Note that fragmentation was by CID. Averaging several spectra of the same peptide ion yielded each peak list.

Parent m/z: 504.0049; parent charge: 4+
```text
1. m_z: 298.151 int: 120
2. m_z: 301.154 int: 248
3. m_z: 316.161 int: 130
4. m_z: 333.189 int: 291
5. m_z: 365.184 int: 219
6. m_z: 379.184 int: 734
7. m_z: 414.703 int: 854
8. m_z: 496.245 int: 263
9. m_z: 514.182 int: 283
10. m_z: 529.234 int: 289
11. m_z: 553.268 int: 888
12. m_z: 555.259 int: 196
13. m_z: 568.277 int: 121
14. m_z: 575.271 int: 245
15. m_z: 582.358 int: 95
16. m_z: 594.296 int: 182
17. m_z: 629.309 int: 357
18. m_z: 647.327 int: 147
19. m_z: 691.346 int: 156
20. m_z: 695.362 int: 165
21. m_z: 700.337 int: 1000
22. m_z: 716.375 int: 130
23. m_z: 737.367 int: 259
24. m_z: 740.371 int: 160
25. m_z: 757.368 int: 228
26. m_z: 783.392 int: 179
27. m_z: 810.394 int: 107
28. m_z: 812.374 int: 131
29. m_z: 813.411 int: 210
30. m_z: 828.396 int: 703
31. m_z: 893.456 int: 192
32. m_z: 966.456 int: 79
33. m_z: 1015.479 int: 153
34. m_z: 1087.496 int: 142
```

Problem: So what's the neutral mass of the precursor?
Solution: 2011.990 Da, which is the difference m/z − 1.00728 multiplied by 4.

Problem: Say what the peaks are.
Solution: 316.161 y2-NH3+ | 333.189 y2+ | 379.184 b7++ | 414.703 b8++ | 496.245 y3+ | 553.268 y4+ | 629.309 b6+ | 700.337 y5+ | 740.371 y13-H2O++ | 757.368 b7+ | 810.394 b8-H2O+ | 813.411 y6+ | 828.396 b8+ | 1015.479 y8+

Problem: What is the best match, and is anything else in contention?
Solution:
  HPHSGIQAVASDLFGYWK, near certain

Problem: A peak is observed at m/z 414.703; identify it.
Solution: The identity of the m/z 414.703 peak is b8++: the first 8 residues (HPHSGIQA), charge 2+.

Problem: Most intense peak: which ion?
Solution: mz=700.337; ion=y5+; description=the last 5 residues (FGYWK), charge 1+